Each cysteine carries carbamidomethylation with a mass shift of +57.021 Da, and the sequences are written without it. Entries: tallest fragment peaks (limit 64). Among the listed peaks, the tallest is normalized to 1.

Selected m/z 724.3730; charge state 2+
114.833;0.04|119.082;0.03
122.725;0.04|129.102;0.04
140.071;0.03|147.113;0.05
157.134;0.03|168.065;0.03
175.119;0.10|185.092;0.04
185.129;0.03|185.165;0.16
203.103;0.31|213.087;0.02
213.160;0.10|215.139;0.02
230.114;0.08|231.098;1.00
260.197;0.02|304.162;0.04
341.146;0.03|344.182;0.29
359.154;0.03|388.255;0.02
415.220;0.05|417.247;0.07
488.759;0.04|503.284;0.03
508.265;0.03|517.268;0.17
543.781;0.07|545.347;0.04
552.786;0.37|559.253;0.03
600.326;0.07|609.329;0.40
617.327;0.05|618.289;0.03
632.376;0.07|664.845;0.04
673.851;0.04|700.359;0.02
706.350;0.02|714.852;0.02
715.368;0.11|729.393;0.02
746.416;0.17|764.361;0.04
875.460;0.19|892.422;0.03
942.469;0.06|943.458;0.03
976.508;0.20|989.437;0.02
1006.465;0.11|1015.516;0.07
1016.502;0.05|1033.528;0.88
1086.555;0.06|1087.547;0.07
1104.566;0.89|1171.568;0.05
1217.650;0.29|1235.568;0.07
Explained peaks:
IA-CO internal 157.134
y1 175.119
IA internal 185.129
a2 203.103
b2-H2O 213.087
AGT internal 230.114
b2 231.098
y2 304.162
b3 344.182
AGTE internal 359.154
b4 415.220
y3 417.247
y8²⁺ 488.759
y9-H2O²⁺ 508.265
y9²⁺ 517.268
y10-H2O²⁺ 543.781
y4 545.347
y10²⁺ 552.786
y11-H2O²⁺ 600.326
y11²⁺ 609.329
y5 632.376
y12-H2O²⁺ 664.845
y12²⁺ 673.851
prec-H2O²⁺ 715.368
y6-NH3 729.393
y6 746.416
y7 875.460
y8 976.508
y9-H2O 1015.516
y9-NH3 1016.502
y9 1033.528
y10-H2O 1086.555
y10-NH3 1087.547
y10 1104.566
y11 1217.650
Putative peptide: TEIAGTENSKLER
Conf.: firm
Runners-up: n/a
Modified residues: none; Formula: C59H102N18O24; Theoretical neutral mass: 1446.7314 Da; Precursor mass error: +0.0 ppm; Bonds covered: 12 of 12; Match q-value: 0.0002; Protein match: Thioredoxin family protein (PBR_1467, D8DTI3); Location: 133-145; Precursor neutral mass: 1446.731 Da
Probable second peptide in the scan: IVTQNQM(ox)NDQLK, charge 2, m/z 724.36; its peaks: y1 147.113, b2 213.160, y2 260.197, y3 388.255, y4 503.284, y5 617.327, y6 764.361, y7 892.422, y8 1006.465, y10 1235.568

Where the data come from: The origin of the sample is Segatella baroniae B14. Conditions of this sample: strain: B14; material: cells; medium: M2-B. The digestion used trypsin. Fragment spectra were generated by HCD and measured on Q Exactive HF.